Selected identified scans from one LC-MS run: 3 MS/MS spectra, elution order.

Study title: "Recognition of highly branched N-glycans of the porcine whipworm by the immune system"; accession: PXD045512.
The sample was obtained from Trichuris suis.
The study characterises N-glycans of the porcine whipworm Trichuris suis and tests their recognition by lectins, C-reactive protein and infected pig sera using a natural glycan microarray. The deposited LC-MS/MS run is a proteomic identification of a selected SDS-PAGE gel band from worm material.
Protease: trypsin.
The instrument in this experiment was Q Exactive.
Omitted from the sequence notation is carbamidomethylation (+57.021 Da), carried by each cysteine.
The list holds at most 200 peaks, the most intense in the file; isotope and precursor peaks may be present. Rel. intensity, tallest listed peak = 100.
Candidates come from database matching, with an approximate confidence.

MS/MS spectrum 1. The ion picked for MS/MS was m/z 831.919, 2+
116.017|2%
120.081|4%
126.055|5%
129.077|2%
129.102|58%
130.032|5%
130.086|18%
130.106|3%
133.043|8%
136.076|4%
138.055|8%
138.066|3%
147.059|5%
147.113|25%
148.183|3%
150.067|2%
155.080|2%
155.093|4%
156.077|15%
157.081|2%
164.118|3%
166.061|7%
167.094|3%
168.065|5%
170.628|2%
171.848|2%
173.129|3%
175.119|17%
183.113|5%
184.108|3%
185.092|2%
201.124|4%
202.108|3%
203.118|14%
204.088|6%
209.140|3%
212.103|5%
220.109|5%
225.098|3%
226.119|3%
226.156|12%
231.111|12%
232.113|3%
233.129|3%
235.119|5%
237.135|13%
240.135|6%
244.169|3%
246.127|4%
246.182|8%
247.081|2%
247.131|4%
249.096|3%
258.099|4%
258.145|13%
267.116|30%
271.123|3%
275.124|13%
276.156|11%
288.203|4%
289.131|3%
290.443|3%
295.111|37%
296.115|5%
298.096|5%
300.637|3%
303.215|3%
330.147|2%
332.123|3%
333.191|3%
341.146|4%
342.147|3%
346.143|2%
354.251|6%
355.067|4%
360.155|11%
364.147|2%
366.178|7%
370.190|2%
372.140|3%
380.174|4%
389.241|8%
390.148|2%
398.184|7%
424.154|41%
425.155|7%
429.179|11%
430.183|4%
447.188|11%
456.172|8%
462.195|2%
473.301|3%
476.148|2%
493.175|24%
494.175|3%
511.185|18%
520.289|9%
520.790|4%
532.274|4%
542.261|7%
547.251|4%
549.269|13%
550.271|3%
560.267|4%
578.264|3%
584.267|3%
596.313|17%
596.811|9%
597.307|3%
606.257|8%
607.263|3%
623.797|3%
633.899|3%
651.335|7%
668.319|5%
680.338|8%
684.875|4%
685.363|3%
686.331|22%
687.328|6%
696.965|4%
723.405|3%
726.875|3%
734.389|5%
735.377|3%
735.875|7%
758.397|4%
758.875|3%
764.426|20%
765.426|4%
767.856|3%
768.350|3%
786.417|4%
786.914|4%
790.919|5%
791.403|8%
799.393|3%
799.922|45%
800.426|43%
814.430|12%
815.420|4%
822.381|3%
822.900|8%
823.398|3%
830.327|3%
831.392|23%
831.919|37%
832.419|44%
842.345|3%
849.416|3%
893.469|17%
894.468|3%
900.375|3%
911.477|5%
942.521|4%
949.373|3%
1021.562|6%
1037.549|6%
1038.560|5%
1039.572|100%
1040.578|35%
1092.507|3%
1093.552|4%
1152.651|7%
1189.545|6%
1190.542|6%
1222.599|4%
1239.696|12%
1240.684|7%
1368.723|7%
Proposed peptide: M[+15.9949]FESIPKKHCIEK (firm, 99%)
Marked peaks: imm(F) (120.081) | y1-H2O (129.102) | y1-NH3 (130.086) | y1-H2O+i (130.106) | imm(C(cam)) (133.043) | y1 (147.113) | internal-SI-CO (173.129) | internal-SI-H2O (183.113) | internal-SI (201.124) | internal-PK (226.156) | b2-CH4SO (231.111) | b2-CH4SO+i (232.113) | y2-H2O (258.145) | a2 (267.116) | y2 (276.156) | b2 (295.111) | b2+i (296.115) | internal-HC (298.096) | internal-PKK (354.251) | b3-CH4SO (360.155) | y3 (389.241) | b3 (424.154) | b3+i (425.155) | b4-CH4SO (447.188) | b4-H2O (493.175) | b4-H2O+i (494.175) | b4 (511.185) | y8²⁺ (520.289) | y8²⁺+i (520.790) | y4 (549.269) | y4+i (550.271) | b5-H2O (606.257) | b5-H2O+i (607.263) | y5-H2O (668.319) | y11²⁺ (684.875) | y5 (686.331) | y5+i (687.328) | y12²⁺ (758.397) | b12²⁺ (758.875) | internal-PKKHCI (764.426) | internal-PKKHCI+i (765.426) | prec-CH4SO²⁺ (799.922) | prec-CH4SO²⁺+i (800.426) | y6 (814.430) | prec²⁺ (831.919) | prec²⁺+i (832.419) | b7 (849.416) | y7 (942.521) | y8-H2O (1021.562) | y8 (1039.572) | y8+i (1040.578) | y9 (1152.651) | y10 (1239.696) | y11 (1368.723)

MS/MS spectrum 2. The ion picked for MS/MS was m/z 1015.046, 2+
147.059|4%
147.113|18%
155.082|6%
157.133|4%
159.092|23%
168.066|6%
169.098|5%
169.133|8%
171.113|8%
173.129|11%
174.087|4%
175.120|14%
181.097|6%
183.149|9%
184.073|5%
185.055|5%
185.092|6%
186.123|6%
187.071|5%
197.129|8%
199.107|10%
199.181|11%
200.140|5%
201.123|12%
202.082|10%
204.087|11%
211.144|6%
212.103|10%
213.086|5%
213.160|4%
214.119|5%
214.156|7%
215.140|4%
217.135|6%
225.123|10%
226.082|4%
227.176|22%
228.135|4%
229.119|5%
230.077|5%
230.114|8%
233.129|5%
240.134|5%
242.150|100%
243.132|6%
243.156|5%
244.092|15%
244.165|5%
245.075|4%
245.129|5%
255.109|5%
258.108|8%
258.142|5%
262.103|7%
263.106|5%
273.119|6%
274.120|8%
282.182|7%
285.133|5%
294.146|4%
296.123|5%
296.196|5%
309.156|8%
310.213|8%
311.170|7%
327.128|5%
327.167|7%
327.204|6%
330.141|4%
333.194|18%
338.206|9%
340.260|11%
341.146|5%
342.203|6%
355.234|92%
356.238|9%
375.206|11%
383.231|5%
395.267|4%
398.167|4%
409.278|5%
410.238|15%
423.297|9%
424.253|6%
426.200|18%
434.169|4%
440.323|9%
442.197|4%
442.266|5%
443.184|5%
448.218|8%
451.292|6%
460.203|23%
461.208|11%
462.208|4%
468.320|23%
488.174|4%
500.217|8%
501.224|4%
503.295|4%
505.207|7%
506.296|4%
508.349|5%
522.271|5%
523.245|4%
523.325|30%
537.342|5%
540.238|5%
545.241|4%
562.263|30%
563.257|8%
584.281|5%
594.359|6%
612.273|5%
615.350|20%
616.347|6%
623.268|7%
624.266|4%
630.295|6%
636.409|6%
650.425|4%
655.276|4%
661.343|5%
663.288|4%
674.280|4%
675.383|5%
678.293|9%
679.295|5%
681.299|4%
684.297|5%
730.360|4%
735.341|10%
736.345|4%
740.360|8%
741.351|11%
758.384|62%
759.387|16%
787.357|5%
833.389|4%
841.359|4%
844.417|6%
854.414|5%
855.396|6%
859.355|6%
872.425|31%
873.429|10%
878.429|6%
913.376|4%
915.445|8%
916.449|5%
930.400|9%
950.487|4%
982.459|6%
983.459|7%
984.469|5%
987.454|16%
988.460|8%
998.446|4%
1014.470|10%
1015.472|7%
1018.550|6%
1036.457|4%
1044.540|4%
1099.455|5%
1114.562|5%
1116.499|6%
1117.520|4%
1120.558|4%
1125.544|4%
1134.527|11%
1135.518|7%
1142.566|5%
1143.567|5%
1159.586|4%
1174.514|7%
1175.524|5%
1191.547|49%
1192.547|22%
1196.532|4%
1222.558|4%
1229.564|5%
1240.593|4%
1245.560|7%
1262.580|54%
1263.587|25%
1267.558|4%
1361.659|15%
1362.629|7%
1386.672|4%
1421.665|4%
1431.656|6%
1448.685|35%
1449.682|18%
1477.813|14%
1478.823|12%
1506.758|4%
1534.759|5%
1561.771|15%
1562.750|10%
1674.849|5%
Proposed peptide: LQLLLSVAGFDNPVNDWK (firm, 99%)
Marked peaks: y1 (147.113) | imm(W) (159.092) | internal-PV-CO (169.133) | internal-VA (171.113) | internal-LS-CO (173.129) | internal-VN-CO (186.123) | internal-PV (197.129) | internal-LL-CO (199.181) | internal-LS (201.123) | internal-DN-CO (202.082) | internal-NP (212.103) | internal-VN (214.119) | a2 (214.156) | b2-NH3 (225.123) | internal-LL (227.176) | internal-VAG (228.135) | internal-DN (230.077) | b2 (242.150) | b2+i (243.156) | internal-NPV (311.170) | internal-DNP (327.128) | y2 (333.194) | b3-NH3 (338.206) | internal-LLL (340.260) | b3 (355.234) | b3+i (356.238) | internal-VAGF (375.206) | internal-DNPV (426.200) | internal-GFDN (434.169) | a4 (440.323) | y3 (448.218) | b4-NH3 (451.292) | b4 (468.320) | y4-NH3 (545.241) | y4 (562.263) | b6-H2O (650.425) | y6-NH3 (741.351) | y6 (758.384) | y6+i (759.387) | y7-H2O (854.414) | y7-NH3 (855.396) | y7 (872.425) | y7+i (873.429) | y8 (987.454) | y8+i (988.460) | y9-H2O (1116.499) | y9 (1134.527) | y10-NH3 (1174.514) | y10-NH3+i (1175.524) | y10 (1191.547) | y10+i (1192.547) | y11-NH3 (1245.560) | y11 (1262.580) | y11+i (1263.587) | y12 (1361.659) | y13-NH3 (1431.656) | y13 (1448.685) | y13+i (1449.682) | y14 (1561.771) | y15 (1674.849)

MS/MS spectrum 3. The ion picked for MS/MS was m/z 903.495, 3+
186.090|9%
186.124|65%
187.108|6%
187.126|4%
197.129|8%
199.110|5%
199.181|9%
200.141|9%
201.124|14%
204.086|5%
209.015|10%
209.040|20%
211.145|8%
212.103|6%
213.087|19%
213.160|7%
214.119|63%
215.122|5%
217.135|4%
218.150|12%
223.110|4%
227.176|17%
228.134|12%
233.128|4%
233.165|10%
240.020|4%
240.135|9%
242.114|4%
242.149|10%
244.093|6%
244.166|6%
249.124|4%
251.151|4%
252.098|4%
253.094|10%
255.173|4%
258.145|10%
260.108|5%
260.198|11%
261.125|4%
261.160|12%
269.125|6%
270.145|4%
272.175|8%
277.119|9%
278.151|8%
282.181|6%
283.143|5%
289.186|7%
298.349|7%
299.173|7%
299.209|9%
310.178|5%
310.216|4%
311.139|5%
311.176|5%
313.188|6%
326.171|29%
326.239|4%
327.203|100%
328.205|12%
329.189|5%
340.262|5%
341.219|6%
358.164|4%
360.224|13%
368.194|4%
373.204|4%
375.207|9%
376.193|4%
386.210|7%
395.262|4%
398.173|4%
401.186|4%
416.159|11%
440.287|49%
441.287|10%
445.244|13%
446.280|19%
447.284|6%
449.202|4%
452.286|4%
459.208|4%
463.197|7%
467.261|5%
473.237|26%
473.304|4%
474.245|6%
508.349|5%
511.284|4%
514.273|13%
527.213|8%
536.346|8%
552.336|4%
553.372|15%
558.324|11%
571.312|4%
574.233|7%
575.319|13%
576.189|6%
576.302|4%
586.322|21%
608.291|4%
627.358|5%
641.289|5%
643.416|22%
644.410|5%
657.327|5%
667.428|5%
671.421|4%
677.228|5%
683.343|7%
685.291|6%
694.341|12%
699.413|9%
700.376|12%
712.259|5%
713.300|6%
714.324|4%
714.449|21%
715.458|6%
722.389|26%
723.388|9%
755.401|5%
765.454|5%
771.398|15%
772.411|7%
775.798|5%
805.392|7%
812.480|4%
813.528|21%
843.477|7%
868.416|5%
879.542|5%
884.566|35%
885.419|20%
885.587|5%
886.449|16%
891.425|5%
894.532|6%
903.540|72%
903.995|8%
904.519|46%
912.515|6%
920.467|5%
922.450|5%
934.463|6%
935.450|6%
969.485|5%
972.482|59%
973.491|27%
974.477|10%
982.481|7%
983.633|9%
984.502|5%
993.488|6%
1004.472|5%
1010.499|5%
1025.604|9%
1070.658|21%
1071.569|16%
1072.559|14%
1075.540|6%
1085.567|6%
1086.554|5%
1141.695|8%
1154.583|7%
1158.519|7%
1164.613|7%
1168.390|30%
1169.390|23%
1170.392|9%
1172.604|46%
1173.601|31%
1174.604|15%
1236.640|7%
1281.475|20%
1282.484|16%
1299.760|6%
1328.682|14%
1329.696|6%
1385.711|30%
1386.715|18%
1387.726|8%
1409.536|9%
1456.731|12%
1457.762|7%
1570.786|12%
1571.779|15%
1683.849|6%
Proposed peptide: NVLILPDLFINAGGVTVSYFEWLK (firm, 99%)
Marked peaks: a2 (186.124) | a2+i (187.126) | b2 (214.119) | b2+i (215.122) | internal-GVT-H2O (240.135) | internal-GVT (258.145) | y2 (260.198) | internal-INA (299.173) | a3 (299.209) | b3-NH3 (310.178) | internal-LPD (326.171) | b3 (327.203) | b3+i (328.205) | internal-LIL (340.262) | internal-SYF (398.173) | b4 (440.287) | b4+i (441.287) | y3 (446.280) | y3+i (447.284) | internal-FEW (463.197) | internal-PDLF (473.237) | internal-SYFE (527.213) | b5-NH3 (536.346) | b5 (553.372) | y4 (575.319) | internal-PDLFI (586.322) | y5 (722.389) | y5+i (723.388) | b7 (765.454) | y6-NH3 (868.416) | y7 (972.482) | y7+i (973.491) | b9 (1025.604) | y9-H2O (1154.583) | y9 (1172.604) | y9+i (1173.601) | y9+2i (1174.604) | y11 (1328.682) | y11+i (1329.696) | y12 (1385.711) | y12+i (1386.715) | y12+2i (1387.726) | y13 (1456.731) | y14 (1570.786) | y14+i (1571.779)
Another precursor seems to contribute: DHYCTFNDDIQGTASVAVAGLLAAAK, charge 3, m/z 903.43; its peaks: y2 (218.150) | b2 (253.094) | y3 (289.186) | y4 (360.224) | b3 (416.159) | b4 (576.189) | y7 (643.416) | y8 (714.449) | y12 (1070.658) | y13 (1141.695) | y15 (1299.760) | b11 (1409.536)